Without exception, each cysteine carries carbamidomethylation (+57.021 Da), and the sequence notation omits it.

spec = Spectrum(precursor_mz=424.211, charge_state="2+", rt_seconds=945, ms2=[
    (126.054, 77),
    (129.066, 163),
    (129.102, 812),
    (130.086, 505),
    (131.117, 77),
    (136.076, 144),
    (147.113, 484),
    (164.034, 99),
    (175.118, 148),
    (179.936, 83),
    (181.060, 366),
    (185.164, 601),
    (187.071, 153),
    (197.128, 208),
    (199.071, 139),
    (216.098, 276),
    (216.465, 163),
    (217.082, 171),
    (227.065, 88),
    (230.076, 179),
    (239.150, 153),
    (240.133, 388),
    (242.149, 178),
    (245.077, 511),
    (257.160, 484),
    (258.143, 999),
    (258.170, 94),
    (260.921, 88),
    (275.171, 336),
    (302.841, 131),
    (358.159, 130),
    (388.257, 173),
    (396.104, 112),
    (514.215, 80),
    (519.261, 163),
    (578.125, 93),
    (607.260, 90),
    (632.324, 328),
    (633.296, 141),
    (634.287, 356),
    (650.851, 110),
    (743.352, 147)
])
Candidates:
* SQDEIQK | 0.45
* SQDELQK | 0.45
I/L variants: identical fragment masses.
Labelled peaks for the leading candidate:
129.10,y1-H2O
130.09,y1-NH3
147.11,y1
199.07,b2-NH3
216.10,b2
257.16,y2-H2O
258.14,y2-NH3
275.17,y2
358.16,internal-DEI
388.26,y3
632.32,y5
743.35,y6-NH3

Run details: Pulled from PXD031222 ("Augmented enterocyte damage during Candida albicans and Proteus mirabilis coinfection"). Organisms in this study: Candida albicans and Proteus mirabilis HI4320. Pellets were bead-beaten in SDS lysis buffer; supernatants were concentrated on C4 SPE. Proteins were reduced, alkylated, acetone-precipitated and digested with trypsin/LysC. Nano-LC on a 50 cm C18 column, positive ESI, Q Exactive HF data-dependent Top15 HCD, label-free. The sample: strain: HI4320; medium: KBM cell culture medium; treatment: none (unconditioned medium); time: 5 h. Enzyme: trypsin. The mass spectrometer was Q Exactive HF.